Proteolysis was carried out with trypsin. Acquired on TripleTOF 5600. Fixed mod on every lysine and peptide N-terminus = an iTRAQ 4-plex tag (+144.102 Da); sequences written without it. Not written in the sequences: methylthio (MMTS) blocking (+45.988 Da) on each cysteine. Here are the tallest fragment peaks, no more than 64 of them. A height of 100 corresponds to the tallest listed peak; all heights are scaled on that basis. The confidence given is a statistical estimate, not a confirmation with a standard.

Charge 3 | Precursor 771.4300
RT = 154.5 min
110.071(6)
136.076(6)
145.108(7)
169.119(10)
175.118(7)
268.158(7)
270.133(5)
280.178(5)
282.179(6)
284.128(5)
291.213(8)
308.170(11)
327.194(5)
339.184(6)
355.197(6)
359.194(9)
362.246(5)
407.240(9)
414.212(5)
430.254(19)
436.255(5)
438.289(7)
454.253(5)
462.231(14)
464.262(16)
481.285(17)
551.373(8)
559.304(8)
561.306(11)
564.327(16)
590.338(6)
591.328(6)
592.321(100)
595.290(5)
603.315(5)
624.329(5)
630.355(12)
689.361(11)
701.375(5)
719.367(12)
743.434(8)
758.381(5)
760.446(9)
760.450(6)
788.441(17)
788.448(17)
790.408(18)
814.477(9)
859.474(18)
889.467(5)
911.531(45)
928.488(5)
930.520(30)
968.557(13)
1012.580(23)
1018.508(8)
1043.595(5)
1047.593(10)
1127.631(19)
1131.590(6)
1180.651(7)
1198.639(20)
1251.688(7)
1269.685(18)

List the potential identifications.
YVGQPVAALAADTPALAEAALR, 0.99

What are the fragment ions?
imm. Y 136.076, cleaved tag 145.108, y1+ 175.118, a1+ 280.178, internal-PAL 282.179, b1+ 308.170, b2+ 407.240, b3+ 464.262, a4+ 564.327, b4+ 592.321, y6+ 630.355, b5+ 689.361, y7+ 743.434, a6+ 760.446, b6+ 788.441, y8+ 814.477, b7+ 859.474, y9+ 911.531, b8+ 930.520, y10+ 1012.580, b9+ 1043.595, y12+ 1198.639, y13+ 1269.685

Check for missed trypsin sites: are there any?
No, none.